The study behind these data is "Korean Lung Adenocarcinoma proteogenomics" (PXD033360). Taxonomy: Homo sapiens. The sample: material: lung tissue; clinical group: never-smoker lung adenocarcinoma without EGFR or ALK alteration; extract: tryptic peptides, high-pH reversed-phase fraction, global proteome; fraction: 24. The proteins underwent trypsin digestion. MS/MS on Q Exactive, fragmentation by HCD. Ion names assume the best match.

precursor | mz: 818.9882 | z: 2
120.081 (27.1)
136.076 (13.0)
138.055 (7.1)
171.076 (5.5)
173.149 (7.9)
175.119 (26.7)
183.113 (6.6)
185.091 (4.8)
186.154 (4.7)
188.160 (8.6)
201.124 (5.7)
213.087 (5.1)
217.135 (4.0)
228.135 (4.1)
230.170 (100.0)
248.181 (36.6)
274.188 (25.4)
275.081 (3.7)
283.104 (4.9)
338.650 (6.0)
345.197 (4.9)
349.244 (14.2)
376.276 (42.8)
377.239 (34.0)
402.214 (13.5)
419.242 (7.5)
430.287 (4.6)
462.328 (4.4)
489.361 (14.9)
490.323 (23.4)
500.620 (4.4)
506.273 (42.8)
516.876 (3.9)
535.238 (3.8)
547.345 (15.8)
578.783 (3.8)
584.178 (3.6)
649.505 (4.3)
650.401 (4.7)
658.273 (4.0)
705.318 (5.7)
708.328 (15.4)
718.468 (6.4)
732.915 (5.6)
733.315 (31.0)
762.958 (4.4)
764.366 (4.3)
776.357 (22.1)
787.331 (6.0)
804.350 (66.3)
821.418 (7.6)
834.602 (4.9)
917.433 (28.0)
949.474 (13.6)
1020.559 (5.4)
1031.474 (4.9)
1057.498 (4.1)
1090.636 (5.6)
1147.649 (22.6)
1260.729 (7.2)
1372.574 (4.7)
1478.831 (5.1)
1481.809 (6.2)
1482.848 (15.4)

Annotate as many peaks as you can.
376.276: y1 +K(+229.16)
489.361: y2 +I
718.468: y4 +TQ
1090.636: y8
1147.649: y9 +G
1260.729: y10 +L
377.239: b1 +(+229.16)-F
490.323: b2 +L
547.345: b3 +G
1020.559: b8
349.244: a1
462.328: a2
120.081: immonium F
230.170: whole tag

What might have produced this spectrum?
(+229.16)-FLGPSTSTQIK(+229.16)
Confidence in the match: almost certain, 99%
Close rivals: none

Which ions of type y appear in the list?
y1, y2, y4, y8, y9 and y10.

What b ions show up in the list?
b1, b2, b3 and b8.

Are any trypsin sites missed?
No site was missed.